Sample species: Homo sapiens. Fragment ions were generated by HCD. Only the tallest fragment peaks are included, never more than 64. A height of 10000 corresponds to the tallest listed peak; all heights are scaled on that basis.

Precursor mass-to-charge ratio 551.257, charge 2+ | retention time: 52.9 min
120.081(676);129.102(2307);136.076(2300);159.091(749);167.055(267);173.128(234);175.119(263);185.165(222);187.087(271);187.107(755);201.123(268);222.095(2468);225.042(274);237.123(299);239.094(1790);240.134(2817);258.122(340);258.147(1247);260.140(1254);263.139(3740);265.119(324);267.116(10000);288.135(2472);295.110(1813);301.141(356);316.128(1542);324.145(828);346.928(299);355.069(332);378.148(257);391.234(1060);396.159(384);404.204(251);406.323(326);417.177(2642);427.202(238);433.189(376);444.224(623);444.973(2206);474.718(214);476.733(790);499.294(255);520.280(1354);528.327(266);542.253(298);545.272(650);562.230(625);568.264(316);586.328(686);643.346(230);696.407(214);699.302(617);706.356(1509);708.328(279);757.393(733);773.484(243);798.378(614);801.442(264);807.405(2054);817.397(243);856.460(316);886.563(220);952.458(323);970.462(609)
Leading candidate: MYTWEKPF - near certain
PTMs: none
Elemental formula: C54H72N10O13S
Share of listed intensity explained: 67%
Protein: ATP-binding cassette sub-family C member 11 (ABCC11, Q96J66)
Location: 354-361
Species: Homo sapiens
Observed mass: 1100.499 Da
Residues the ladder does not order: P7-F8
Ions assigned:
120.081(676) "F immonium";129.102(2307) "unknown";136.076(2300) "Y immonium";159.091(749) "W immonium";167.055(267) "unknown";173.128(234) "unknown";175.119(263) "unknown";185.165(222) "unknown";187.087(271) "unknown";187.107(755) "unknown";201.123(268) "unknown";222.095(2468) "unknown";225.042(274) "unknown";237.123(299) "internal-YT-CO";239.094(1790) "unknown";240.134(2817) "internal-EK-H2O";258.122(340) "unknown";258.147(1247) "internal-EK";260.140(1254) "internal-TW-CO";263.139(3740) "y2+";265.119(324) "internal-YT";267.116(10000) "a2+";288.135(2472) "internal-TW";295.110(1813) "b2+";301.141(356) "unknown";316.128(1542) "internal-WE";324.145(828) "unknown";346.928(299) "unknown";355.069(332) "unknown";378.148(257) "b3-H2O+";391.234(1060) "y3+";396.159(384) "b3+";404.204(251) "y6++";406.323(326) "unknown";417.177(2642) "internal-TWE";427.202(238) "unknown";433.189(376) "unknown";444.224(623) "internal-WEK";444.973(2206) "unknown";474.718(214) "unknown";476.733(790) "y7-H2O++";499.294(255) "unknown";520.280(1354) "y4+";528.327(266) "unknown";542.253(298) "parent-H2O++";545.272(650) "internal-TWEK";562.230(625) "unknown";568.264(316) "unknown";586.328(686) "unknown";643.346(230) "unknown";696.407(214) "unknown";699.302(617) "unknown";706.356(1509) "y5+";708.328(279) "unknown";757.393(733) "unknown";773.484(243) "unknown";798.378(614) "unknown";801.442(264) "unknown";807.405(2054) "y6+";817.397(243) "unknown";856.460(316) "unknown";886.563(220) "unknown";952.458(323) "y7-H2O+";970.462(609) "y7+"